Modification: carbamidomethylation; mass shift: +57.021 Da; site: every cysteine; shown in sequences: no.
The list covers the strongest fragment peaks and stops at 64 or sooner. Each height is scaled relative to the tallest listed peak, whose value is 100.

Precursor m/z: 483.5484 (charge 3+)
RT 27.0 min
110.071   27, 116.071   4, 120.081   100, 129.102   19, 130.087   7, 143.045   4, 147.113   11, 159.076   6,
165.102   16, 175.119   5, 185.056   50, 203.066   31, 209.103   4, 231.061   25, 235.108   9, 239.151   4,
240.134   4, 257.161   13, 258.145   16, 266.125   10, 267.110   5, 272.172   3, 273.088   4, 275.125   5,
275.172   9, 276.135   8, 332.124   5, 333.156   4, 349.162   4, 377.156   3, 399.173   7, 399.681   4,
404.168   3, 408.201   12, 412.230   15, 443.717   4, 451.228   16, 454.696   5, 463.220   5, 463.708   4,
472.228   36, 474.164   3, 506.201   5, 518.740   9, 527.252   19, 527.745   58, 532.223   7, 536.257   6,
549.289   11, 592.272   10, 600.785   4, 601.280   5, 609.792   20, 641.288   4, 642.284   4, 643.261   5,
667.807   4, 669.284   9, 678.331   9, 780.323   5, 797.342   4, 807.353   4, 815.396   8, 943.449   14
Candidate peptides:
- DDFQGAHEHHQK (confidence 99%)
Molecular formula: C61H85N21O21
Calculated mass: 1447.6229 Da
Precursor error: +0.3 ppm
Explained intensity: 71%
Backbone bonds with an ion: 10 of 11
Observed mass: 1447.623 Da
Order not shown by the fragments: none
Annotation:
ion	m/z
y1 +K	147.11
y2 +Q	275.17
y3 +H	412.23
y4 +H	549.29
y5 +E	678.33
y6 +H	815.40
y6++	408.20
y7++ +A	443.72
y8 +G	943.45
y8++	472.23
y9++ +Q	536.26
y10++ +F	609.79
b2 +DD	231.06
y1-H2O	129.10
y1-NH3	130.09
y2-H2O	257.16
y2-NH3	258.15
y6-NH3++	399.68
y8-H2O++	463.22
y9-H2O++	527.25
y9-NH3++	527.75
y10-H2O++	600.79
y10-NH3++	601.28
a2	203.07
int(AH)	209.10
int(HQ)	266.13
int(HE)	267.11
int(HH)	275.13
int(FQ)	276.14
int(FQG)	333.16
int(HEH)	404.17
int(EHHQ)	532.22
imm H	110.07
imm F	120.08

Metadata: Digested with trypsin. How were the spectra acquired? On Orbitrap Exploris 480, using HCD.